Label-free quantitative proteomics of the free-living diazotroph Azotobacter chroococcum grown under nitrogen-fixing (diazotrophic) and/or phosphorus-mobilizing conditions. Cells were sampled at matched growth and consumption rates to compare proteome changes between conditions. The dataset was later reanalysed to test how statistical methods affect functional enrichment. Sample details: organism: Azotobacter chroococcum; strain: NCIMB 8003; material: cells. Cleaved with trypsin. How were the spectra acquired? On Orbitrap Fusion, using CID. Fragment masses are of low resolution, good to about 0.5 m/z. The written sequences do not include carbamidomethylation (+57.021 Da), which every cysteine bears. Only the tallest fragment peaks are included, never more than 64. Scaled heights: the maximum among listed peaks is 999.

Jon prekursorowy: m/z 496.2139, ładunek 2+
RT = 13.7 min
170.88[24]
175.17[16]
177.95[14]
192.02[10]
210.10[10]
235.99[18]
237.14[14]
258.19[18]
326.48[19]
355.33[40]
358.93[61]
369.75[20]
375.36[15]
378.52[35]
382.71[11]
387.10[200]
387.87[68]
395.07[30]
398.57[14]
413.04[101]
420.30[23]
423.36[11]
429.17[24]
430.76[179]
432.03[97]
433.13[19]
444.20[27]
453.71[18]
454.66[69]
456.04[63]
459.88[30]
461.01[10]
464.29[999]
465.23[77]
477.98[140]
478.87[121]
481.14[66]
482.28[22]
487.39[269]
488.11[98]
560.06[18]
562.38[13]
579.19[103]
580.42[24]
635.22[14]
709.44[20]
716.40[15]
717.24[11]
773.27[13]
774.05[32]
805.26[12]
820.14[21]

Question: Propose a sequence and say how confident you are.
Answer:
* MSGHM[+15.9949]GAER | firm

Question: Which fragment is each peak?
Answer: [(387.10, "y7(2+)"), (395.07, "b4-18"), (413.04, "b4"), (430.76, "y8(2+)"), (432.03, "y4"), (433.13, "y4 iso1"), (487.39, "p-18(2+)"), (488.11, "p-17(2+)"), (579.19, "y5")]

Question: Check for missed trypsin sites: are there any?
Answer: No missed sites.